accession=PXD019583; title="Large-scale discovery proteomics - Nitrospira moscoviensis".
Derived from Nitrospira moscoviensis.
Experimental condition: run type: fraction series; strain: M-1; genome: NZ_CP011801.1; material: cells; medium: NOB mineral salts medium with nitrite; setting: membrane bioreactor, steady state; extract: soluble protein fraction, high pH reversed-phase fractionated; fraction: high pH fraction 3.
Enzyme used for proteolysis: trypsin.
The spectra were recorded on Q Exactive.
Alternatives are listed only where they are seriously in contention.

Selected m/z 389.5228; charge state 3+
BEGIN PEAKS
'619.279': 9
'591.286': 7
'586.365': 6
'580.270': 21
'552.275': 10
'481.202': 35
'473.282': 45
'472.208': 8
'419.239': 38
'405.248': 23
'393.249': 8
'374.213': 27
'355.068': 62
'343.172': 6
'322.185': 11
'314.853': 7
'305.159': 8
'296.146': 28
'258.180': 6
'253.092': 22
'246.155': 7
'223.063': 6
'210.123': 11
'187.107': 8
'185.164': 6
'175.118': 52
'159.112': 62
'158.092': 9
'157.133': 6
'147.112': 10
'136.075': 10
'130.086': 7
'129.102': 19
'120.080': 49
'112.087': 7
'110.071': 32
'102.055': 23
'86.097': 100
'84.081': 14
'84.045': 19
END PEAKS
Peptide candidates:
1) ADREFEPFR 99%
PTMs: none
Chemical formula: C52H75N15O16
Calculated monoisotopic mass: 1165.5516 Da
Error: -4.3 ppm
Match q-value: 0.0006
Source protein: Putative pterin-4-alpha-carbinolamine dehydratase (NITMOv2_0037, A0A0K2G692)
Taxon: Nitrospira moscoviensis
Fragment annotation: 175.12 y1; 322.19 y2; 419.24 y3; 210.12 y3++; 343.17 b3; 472.21 b4; 619.28 b5; 158.09 y1-NH3; 305.16 y2-NH3; 591.29 a5; 84.05 immonium E-H2O; 102.06 immonium E; 112.09 immonium R-NH3; 120.08 immonium F
Probably co-isolated: HDLDVIVQAR, charge 3, m/z 389.21; its peaks: 246.16 y2; 253.09 b2; 374.21 y3; 473.28 y4; 481.20 b4; 580.27 b5; 586.37 y5